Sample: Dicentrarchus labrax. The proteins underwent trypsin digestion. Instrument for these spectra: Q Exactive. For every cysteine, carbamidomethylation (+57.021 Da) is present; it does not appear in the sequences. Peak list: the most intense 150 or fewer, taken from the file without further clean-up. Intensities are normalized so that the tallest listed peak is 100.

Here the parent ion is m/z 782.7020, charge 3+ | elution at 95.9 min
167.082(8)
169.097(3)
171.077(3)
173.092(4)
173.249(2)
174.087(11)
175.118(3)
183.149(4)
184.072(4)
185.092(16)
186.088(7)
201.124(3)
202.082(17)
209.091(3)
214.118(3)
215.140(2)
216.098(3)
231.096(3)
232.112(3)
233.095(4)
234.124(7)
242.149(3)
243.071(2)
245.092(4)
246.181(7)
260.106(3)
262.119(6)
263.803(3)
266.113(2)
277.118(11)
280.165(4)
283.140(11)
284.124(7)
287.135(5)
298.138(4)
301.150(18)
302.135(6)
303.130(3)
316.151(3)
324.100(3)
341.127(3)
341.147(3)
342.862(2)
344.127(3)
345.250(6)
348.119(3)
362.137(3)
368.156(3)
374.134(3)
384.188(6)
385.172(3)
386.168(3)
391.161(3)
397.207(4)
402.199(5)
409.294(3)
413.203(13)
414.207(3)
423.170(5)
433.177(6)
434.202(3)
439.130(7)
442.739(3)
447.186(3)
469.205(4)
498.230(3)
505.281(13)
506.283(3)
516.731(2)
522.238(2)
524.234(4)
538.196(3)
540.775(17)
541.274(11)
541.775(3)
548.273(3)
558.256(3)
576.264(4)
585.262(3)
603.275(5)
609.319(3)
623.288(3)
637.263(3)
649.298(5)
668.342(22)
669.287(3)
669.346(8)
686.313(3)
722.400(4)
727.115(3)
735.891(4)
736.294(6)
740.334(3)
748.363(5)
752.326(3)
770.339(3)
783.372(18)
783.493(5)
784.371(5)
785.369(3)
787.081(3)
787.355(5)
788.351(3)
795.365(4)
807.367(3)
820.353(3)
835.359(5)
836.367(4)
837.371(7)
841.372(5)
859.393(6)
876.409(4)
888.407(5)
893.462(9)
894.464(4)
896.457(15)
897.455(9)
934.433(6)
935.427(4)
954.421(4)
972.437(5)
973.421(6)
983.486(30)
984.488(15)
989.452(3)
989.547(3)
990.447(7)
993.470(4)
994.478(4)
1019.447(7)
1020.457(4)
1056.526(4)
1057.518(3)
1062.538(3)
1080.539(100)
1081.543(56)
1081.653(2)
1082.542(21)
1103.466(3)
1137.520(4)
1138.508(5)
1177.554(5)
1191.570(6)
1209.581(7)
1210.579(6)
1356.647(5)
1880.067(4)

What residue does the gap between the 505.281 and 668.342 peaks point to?
The gap equals 163.061 and corresponds to tyrosine (Y), which has a residue mass of 163.063.

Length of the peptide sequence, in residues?
Residues: 21.

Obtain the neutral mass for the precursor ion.
M = (m/z − 1.00728) × 3 = 2345.084 Da.

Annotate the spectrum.
167.082 int. PS-H2O, 173.092 int. TA, 174.087 a(2), 184.072 b(2)-H2O, 185.092 int. PS, 186.088 int. AN, 201.124 int. VT, 202.082 b(2), 216.098 int. TN, 232.112 int. CV-CO, 234.124 int. NF-CO, 246.181 y(2), 260.106 int. CV, 262.119 int. NF, 277.118 int. FE, 283.140 b(3)-H2O, 284.124 b(3)-NH3, 287.135 int. TAN, 298.138 int. SLD-H2O, 301.150 b(3), 303.130 int. TNS, 316.151 int. SLD, 324.100 int. YC, 345.250 y(3), 384.188 b(4)-H2O, 385.172 b(4)-NH3, 391.161 int. NFE, 402.199 b(4), 413.203 int. PSLD, 414.207 int. PSLD 13C, 423.170 int. YCV, 434.202 int. TANF, 439.130 int. DYC, 498.230 b(5)-H2O, 505.281 y(4), 506.283 y(4) 13C, 522.238 int. YCVV, 538.196 int. DYCV, 540.775 y(9)++, 541.274 y(9)++ 13C, 541.775 y(9)++ 13C2, 576.264 int. PSLDY, 585.262 b(6)-H2O, 603.275 b(6), 668.342 y(5), 669.346 y(5) 13C, 686.313 b(7)-H2O, 736.294 int. PSLDYC, 787.355 b(8)-H2O, 876.409 b(9), 896.457 y(7), 897.455 y(7) 13C, 972.437 b(10)-H2O, 973.421 b(10)-NH3, 983.486 y(8), 984.488 y(8) 13C, 990.447 b(10), 1062.538 y(9)-H2O, 1080.539 y(9), 1081.543 y(9) 13C, 1082.542 y(9) 13C2, 1137.520 b(11), 1191.570 y(10)-H2O, 1209.581 y(10), 1210.579 y(10) 13C, 1356.647 y(11)

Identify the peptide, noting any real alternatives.
NSVTNSTTANFEPSLDYCVVK - firm, 99%

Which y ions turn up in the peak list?
y2, y3, y4, y5, y7, y8, y9, y10 and y11.

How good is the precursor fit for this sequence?
m/z calculated: 782.7021. Resulting error: -0.2 ppm.